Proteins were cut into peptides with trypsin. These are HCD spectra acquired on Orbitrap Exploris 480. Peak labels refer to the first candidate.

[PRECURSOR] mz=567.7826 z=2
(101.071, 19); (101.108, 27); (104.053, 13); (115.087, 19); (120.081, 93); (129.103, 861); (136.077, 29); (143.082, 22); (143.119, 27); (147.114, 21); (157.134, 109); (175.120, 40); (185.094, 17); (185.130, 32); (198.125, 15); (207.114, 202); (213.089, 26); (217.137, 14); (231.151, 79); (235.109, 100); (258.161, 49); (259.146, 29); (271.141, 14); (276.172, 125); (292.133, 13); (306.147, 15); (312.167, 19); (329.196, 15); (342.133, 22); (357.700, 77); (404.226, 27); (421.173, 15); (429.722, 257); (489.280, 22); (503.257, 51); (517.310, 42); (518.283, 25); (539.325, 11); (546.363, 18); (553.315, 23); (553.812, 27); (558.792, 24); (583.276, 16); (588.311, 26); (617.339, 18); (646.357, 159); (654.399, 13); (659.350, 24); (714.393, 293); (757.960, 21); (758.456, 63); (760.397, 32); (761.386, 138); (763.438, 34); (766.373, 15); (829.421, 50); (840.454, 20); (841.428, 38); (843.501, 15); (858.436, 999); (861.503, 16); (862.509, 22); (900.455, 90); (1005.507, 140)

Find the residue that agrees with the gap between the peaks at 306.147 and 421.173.
A residue mass of 115.027, that of aspartate (D), matches the observed gap of 115.026.

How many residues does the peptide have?
It contains 10 residues.

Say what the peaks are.
m/z 101.071: imm. Q
m/z 120.081: imm. F
m/z 175.120: y1
m/z 207.114: a2
m/z 235.109: b2
m/z 306.147: b3
m/z 357.700: y6^2
m/z 421.173: b4
m/z 489.280: y4
m/z 617.339: y5
m/z 714.393: y6
m/z 829.421: y7
m/z 900.455: y8

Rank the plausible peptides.
SFADPQSNIR (0.99)

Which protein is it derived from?
Aldehyde ferredoxin oxidoreductase (C3Y92_00790, A0A4V0YQC8, Solidesulfovibrio carbinolicus), residues 173 to 182.